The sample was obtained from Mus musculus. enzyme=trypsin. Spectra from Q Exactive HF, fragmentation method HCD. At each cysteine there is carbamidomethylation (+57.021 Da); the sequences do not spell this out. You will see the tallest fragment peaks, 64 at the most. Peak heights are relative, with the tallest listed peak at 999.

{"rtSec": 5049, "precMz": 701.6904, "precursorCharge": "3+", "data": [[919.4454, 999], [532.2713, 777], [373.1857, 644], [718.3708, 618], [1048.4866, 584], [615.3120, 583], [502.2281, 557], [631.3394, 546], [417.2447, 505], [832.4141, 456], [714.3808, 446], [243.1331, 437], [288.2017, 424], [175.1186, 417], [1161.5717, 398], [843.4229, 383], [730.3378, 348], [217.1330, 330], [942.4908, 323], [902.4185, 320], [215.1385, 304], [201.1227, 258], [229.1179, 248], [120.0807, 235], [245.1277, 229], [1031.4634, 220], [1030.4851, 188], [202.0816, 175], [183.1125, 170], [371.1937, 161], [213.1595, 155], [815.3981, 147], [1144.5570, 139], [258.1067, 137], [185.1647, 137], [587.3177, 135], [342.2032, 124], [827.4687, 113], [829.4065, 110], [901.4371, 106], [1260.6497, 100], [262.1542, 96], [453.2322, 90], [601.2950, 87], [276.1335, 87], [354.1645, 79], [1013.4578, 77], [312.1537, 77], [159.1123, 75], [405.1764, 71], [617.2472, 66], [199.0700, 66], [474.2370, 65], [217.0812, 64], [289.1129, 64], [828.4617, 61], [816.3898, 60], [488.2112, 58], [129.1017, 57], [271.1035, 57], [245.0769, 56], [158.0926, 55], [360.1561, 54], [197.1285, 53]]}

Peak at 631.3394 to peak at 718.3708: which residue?
Delta = 87.0314; match: serine (S) (residue mass 87.0320).

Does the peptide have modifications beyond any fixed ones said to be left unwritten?
No, there is none to report.

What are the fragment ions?
m/z 120.0807: imm. F
m/z 158.0926: y1-NH3
m/z 175.1186: y1
m/z 185.1647: LV-CO internal
m/z 199.0700: ES-H2O internal
m/z 201.1227: a2
m/z 202.0816: SN internal
m/z 213.1595: LV internal
m/z 215.1385: EL-CO internal
m/z 217.0812: ES internal
m/z 217.1330: PF-CO internal
m/z 229.1179: b2
m/z 243.1331: EL internal
m/z 245.0769: DE internal
m/z 245.1277: PF internal
m/z 258.1067: QE internal
m/z 271.1035: SNS-H2O internal
m/z 276.1335: FQ internal
m/z 288.2017: y2
m/z 289.1129: SNS internal
m/z 342.2032: ELV internal
m/z 360.1561: DPF internal
m/z 371.1937: QEL internal
m/z 373.1857: PFQ internal
m/z 405.1764: FQE internal
m/z 417.2447: y3
m/z 488.2112: DPFQ internal
m/z 502.2281: PFQE internal
m/z 532.2713: y4
m/z 601.2950: b5
m/z 615.3120: PFQEL internal
m/z 631.3394: y5
m/z 714.3808: PFQELV internal
m/z 718.3708: y6
m/z 730.3378: b6
m/z 832.4141: y7
m/z 843.4229: b7
m/z 901.4371: y8-H2O
m/z 902.4185: y8-NH3
m/z 919.4454: y8
m/z 942.4908: b8
m/z 1030.4851: y9-H2O
m/z 1031.4634: y9-NH3
m/z 1048.4866: y9
m/z 1161.5717: y10
m/z 1260.6497: y11

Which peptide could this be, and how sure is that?
  LDPFQELVLESNSVDELR | 99%

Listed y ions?
y1, y2, y3, y4, y5, y6, y7, y8, y9, y10 and y11.

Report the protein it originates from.
Ubiquitin carboxyl-terminal hydrolase 47 (Usp47, Q8BY87), residues 1240 to 1257.